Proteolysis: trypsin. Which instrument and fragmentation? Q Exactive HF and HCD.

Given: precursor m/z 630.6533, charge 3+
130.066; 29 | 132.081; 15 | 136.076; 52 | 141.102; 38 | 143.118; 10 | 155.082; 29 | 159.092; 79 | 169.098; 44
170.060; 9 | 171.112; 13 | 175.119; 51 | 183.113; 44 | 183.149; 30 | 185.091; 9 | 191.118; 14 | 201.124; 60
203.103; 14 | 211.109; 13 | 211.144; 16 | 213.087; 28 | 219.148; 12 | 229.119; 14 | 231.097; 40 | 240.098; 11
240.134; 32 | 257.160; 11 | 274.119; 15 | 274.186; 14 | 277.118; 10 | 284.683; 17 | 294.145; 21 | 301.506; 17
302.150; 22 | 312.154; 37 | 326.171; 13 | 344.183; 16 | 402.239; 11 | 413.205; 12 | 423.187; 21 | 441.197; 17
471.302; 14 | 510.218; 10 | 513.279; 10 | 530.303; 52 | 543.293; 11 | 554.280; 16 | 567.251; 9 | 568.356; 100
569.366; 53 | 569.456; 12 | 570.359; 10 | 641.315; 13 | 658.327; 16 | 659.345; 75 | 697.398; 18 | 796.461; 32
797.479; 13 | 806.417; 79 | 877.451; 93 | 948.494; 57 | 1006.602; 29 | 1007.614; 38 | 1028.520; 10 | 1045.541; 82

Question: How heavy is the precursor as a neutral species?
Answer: 1888.938 Da = 3 × (m/z − 1.00728).

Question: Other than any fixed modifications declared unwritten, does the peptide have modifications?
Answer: No.

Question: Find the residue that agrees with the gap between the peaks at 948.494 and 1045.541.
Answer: The gap comes to 97.047. The residue that fits is proline (P), residue mass 97.053.

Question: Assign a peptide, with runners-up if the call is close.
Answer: EVTELSWPAAFEQQVR [99%]

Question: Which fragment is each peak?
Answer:
  175.119 y1
  274.186 y2
  530.303 y4
  659.345 y5
  806.417 y6
  877.451 y7
  948.494 y8
  1045.541 y9
  229.119 b2
  257.160 y2-NH3
  513.279 y4-NH3
  1028.520 y9-NH3
  211.109 b2-H2O
  312.154 b3-H2O
  441.197 b4-H2O
  554.280 b5-H2O
  641.315 b6-H2O
  201.124 a2
  141.102 internal PA-CO
  169.098 internal PA
  203.103 internal TE-CO
  213.087 internal TE-H2O
  231.097 internal TE
  240.134 internal PAA
  274.119 internal SW
  277.118 internal FE
  326.171 internal TEL-H2O
  344.183 internal TEL
  159.092 immonium W
Apparently also in the isolation window: SGYDGPYLPGFVAADPIVEPPAKR (4+, m/z 629.83): y4 471.302, y5 568.356, y6 697.398, y7 796.461, y9 1006.602